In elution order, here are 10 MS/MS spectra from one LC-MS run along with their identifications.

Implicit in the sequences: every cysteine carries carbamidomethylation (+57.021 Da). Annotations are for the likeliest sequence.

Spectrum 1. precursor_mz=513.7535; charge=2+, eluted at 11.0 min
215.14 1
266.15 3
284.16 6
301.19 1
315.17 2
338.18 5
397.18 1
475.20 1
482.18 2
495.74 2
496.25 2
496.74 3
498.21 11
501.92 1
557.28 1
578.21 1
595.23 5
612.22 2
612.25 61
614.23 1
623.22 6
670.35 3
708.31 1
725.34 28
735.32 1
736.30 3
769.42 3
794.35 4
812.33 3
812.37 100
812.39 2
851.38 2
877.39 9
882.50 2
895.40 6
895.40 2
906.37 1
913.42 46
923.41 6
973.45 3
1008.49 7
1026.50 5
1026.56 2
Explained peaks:
338.18: y(2) +YR
498.21: y(3) +C
612.25: y(4) +N
725.34: y(5) +I
812.37: y(6) +S
913.42: y(7) +T
215.14: b(2) +LT
595.23: y(4)-NH3
708.31: y(5)-NH3
895.40: y(7)-H2O
284.16: b(3)-H2O
1026.50: parent
315.17: internal SIN
475.20: internal SINC
Assignment: LTSINCYR
ID confidence: confident

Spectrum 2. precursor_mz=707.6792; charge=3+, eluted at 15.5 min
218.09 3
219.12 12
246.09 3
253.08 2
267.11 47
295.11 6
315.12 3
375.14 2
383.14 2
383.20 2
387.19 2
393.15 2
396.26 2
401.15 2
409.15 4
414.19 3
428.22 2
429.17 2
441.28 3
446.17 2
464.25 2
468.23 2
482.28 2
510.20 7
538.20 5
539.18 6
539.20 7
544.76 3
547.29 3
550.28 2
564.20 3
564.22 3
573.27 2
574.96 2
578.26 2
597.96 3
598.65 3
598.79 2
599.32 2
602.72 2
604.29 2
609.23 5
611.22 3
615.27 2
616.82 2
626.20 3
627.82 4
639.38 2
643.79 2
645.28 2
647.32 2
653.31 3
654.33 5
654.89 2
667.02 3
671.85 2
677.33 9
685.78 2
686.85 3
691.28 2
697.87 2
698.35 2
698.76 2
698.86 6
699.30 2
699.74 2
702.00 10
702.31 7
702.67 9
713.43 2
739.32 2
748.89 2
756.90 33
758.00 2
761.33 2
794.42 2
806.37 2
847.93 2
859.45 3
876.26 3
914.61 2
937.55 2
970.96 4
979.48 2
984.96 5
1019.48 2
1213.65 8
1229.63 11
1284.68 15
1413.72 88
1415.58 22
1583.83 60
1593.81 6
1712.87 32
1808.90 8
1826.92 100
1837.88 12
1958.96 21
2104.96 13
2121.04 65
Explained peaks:
1213.65: y(10)
1284.68: y(11) +A
1413.72: y(12) +E
756.90: y(13)++ +V
1583.83: y(14) +A
1712.87: y(15) +E
1826.92: y(16) +N
979.48: y(17)++ +M
295.11: b(2) +YM
409.15: b(3) +N
538.20: b(4) +E
609.23: b(5) +A
698.86: y(12)-NH3++
847.93: y(15)-H2O++
1808.90: y(16)-H2O
970.96: y(17)-NH3++
691.28: b(6)-NH3
267.11: a(2)
510.20: a(4)
702.00: parent-NH3+++
218.09: internal MN-CO
246.09: internal MN
383.20: internal ERP
387.19: internal VEAS
446.17: internal MNEA
Assignment: YMNEAVEASEERPVLIDR
ID confidence: probable

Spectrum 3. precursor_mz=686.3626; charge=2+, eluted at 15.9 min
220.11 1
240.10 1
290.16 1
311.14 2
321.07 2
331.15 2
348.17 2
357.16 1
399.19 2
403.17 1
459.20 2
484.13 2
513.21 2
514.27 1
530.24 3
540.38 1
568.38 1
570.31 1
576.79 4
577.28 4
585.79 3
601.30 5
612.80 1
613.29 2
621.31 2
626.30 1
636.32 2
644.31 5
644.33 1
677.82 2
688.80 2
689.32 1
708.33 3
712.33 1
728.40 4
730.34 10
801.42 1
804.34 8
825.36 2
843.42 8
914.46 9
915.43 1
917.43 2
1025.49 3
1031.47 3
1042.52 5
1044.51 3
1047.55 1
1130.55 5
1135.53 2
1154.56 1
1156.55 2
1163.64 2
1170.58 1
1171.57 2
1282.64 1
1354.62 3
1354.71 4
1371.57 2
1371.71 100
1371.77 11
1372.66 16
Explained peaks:
644.31: y(5)
804.34: y(6) +C
917.43: y(7) +L
1031.47: y(8) +N
1130.55: y(9) +V
568.38: b(5)
728.40: b(6) +C
530.24: y(4)-NH3
626.30: y(5)-H2O
1371.71: parent
Assignment: KIVNLCPWEGR
ID confidence: probable

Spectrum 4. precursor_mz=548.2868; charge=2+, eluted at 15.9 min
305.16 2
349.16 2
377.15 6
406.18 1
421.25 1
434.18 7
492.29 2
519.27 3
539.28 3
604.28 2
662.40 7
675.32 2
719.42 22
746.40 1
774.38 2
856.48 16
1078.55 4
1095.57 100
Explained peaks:
421.25: y(3) +VFR
492.29: y(4) +A
662.40: y(6) +LG
719.42: y(7) +G
856.48: y(8) +H
377.15: b(3) +(pyro)-QQH
434.18: b(4) +G
604.28: b(6) +LG
675.32: b(7) +A
774.38: b(8) +V
305.16: y(2)-NH3
349.16: a(3)
406.18: a(4)
746.40: a(8)
539.28: parent-H2O++
1095.57: parent
Assignment: (pyro)-QQHGLGAVFR
ID confidence: confident

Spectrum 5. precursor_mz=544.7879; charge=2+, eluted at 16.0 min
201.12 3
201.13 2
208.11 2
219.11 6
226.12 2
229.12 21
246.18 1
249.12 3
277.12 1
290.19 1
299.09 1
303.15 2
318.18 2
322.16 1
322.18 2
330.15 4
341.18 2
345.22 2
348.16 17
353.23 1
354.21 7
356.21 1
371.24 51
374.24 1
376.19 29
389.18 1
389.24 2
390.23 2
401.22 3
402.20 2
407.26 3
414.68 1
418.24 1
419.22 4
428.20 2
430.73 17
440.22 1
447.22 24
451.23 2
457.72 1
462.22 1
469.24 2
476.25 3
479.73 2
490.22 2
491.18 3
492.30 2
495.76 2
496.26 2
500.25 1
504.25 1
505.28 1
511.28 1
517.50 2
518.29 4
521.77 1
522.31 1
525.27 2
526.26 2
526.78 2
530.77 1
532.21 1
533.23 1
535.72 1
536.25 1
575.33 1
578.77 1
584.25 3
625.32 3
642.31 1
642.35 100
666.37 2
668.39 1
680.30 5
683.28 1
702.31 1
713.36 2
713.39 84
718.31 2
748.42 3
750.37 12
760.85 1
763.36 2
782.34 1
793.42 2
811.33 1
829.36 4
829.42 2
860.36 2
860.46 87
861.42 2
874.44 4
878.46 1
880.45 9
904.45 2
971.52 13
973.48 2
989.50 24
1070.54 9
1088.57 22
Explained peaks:
371.24: y(3) +PVR
642.35: y(6) +VGD
713.39: y(7) +A
860.46: y(8) +F
430.73: y(8)++
989.50: y(9) +E
229.12: b(2) +VE
376.19: b(3) +F
447.22: b(4) +A
353.23: y(3)-H2O
354.21: y(3)-NH3
469.24: y(4)-NH3
525.27: y(5)-H2O
526.26: y(5)-NH3
625.32: y(6)-NH3
201.12: a(2)
1088.57: parent
219.11: internal FA
249.12: internal EF-CO
277.12: internal EF
318.18: internal FAV
348.16: internal EFA
Assignment: VEFAVGDPVR
ID confidence: confident

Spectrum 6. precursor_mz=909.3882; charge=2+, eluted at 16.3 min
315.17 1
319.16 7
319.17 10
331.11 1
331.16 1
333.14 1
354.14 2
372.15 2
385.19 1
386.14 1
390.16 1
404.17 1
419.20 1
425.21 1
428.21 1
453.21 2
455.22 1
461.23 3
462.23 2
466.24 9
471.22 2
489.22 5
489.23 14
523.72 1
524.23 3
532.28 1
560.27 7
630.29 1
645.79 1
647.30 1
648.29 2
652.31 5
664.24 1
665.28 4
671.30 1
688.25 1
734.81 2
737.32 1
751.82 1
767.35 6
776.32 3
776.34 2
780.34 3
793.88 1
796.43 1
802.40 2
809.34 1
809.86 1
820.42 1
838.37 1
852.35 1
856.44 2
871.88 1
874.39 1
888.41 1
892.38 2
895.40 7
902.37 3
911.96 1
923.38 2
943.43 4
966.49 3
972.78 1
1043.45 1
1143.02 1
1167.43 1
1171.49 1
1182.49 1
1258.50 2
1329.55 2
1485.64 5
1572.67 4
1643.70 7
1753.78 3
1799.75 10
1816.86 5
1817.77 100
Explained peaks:
319.17: y(3) +GSR
466.24: y(4) +F
652.31: y(5) +W
767.35: y(6) +D
895.40: y(8) +GA
1171.49: y(10) +EM(ox)
1258.50: y(11) +S
1329.55: y(12) +A
665.28: y(12)++
1485.64: y(14) +GV
1572.67: y(15) +S
1643.70: y(16) +A
333.14: b(4)
390.16: b(5) +G
489.23: b(6) +V
560.27: b(7) +A
647.30: b(8) +S
776.34: b(9) +E
923.38: b(10) +M(ox)
734.81: y(14)-NH3++
372.15: b(5)-H2O
471.22: b(6)-H2O
461.23: a(6)
532.28: a(7)
1817.77: parent
315.17: internal ASGV
Assignment: SSASGVASEM(ox)GADWFGSR
ID confidence: confident

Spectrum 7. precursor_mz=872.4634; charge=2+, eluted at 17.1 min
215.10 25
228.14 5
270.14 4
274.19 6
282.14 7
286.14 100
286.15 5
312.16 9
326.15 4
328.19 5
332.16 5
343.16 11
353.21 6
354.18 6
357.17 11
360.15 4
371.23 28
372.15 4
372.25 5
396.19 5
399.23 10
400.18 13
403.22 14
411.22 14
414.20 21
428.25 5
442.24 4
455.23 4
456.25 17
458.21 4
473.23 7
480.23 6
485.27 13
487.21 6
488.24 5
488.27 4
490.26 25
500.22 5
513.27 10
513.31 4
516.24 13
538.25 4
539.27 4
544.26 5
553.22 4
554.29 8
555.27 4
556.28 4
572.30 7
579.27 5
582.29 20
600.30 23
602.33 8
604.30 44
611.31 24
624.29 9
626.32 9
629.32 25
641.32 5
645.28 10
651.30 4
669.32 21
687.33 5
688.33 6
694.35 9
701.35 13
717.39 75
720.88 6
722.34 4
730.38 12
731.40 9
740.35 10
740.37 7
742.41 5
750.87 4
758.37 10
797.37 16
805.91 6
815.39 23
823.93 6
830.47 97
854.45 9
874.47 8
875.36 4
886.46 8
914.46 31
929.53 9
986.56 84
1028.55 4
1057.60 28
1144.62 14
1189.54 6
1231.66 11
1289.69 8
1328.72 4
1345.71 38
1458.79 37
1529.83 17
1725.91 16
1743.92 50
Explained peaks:
274.19: y(2) +VR
403.22: y(3) +E
490.26: y(4) +S
604.30: y(5) +N
717.39: y(6) +I
830.47: y(7) +I
929.53: y(8) +V
986.56: y(9) +G
1057.60: y(10) +A
1144.62: y(11) +S
1231.66: y(12) +S
1345.71: y(14) +GG
1458.79: y(15) +I
1529.83: y(16) +A
215.10: b(2) +VD
286.14: b(3) +A
399.23: b(4) +I
456.25: b(5) +G
513.27: b(6) +G
600.30: b(7) +S
687.33: b(8) +S
758.37: b(9) +A
815.39: b(10) +G
914.46: b(11) +V
473.23: y(4)-NH3
485.27: y(9)-NH3++
720.88: y(15)-H2O++
582.29: b(7)-H2O
669.32: b(8)-H2O
740.35: b(9)-H2O
797.37: b(10)-H2O
371.23: a(4)
572.30: a(7)
886.46: a(11)
1743.92: parent
Assignment: VDAIGGSSAGVIINSEVR
ID confidence: confident

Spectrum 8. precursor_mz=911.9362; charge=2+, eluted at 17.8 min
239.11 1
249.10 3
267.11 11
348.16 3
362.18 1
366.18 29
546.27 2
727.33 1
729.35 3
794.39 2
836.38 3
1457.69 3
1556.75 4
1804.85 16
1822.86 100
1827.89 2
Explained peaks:
836.38: y(7)
1457.69: y(12)
729.35: y(12)++
1556.75: y(13) +V
267.11: b(2) +EH
366.18: b(3) +V
727.33: b(6) +PTY
249.10: b(2)-H2O
348.16: b(3)-H2O
546.27: b(5)-H2O
239.11: a(2)
1822.86: parent
Assignment: EHVPTYFIESAECIK
ID confidence: probable

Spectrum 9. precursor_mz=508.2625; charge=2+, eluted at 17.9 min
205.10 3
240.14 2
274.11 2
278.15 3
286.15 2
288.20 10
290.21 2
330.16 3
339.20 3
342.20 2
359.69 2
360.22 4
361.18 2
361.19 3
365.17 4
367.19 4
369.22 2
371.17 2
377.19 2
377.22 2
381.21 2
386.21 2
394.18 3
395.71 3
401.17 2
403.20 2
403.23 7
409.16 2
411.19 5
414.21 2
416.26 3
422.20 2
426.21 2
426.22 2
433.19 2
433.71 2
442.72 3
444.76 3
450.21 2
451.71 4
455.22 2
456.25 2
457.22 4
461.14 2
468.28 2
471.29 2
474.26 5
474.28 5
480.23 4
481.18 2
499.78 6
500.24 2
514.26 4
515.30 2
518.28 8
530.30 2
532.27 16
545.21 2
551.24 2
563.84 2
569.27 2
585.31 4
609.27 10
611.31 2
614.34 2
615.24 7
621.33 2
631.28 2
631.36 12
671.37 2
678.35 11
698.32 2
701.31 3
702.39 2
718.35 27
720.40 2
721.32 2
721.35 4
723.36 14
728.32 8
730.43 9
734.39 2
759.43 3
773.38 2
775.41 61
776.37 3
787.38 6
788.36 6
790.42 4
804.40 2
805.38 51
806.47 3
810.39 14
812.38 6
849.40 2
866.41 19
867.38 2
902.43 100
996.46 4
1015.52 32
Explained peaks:
288.20: y(2) +LR
403.23: y(3) +D
532.27: y(4) +E
718.35: y(5) +W
359.69: y(5)++
805.38: y(6) +S
403.20: y(6)++
902.43: y(7) +P
728.32: b(6)
386.21: y(3)-NH3
514.26: y(4)-H2O
787.38: y(6)-H2O
788.36: y(6)-NH3
394.18: y(6)-H2O++
442.72: y(7)-H2O++
1015.52: parent
371.17: internal PSW
615.24: internal PSWED
Assignment: LPSWEDLR
ID confidence: confident
Looks chimeric with: QLPGFLEGR (2+, m/z 508.78): b(3) 339.20, y(3) 361.18, y(4) 474.26, y(6) 678.35, y(7) 775.41

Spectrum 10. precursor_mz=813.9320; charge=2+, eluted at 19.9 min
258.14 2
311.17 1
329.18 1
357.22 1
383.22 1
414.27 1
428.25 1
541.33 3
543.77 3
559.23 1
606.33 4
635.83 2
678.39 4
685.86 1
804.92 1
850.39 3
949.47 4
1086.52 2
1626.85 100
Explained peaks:
606.33: y(5)
850.39: y(7) +ED
949.47: y(8) +V
1086.52: y(9) +H
543.77: y(9)++
635.83: y(11)++ +AL
357.22: b(4)
428.25: b(5) +A
541.33: b(6) +L
678.39: b(7) +H
804.92: parent-H2O++
1626.85: parent
Assignment: GSLVALHVEDLNFGR
ID confidence: probable

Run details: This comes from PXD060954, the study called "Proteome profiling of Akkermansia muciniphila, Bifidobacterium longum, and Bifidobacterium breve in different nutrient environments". The sample analysed here came from Akkermansia muciniphila ATCC BAA-835. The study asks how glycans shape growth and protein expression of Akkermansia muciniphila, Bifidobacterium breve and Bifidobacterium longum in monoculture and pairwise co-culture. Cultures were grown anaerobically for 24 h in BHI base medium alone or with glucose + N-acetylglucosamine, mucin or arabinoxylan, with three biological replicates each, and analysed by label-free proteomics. Conditions of this sample: strain: ATCC BAA-835; treatment: monoculture; medium: BHI base medium; material: cell pellet; time: 24 h. Protein cleavage by trypsin. The mass spectrometer used for acquisition was timsTOF Pro.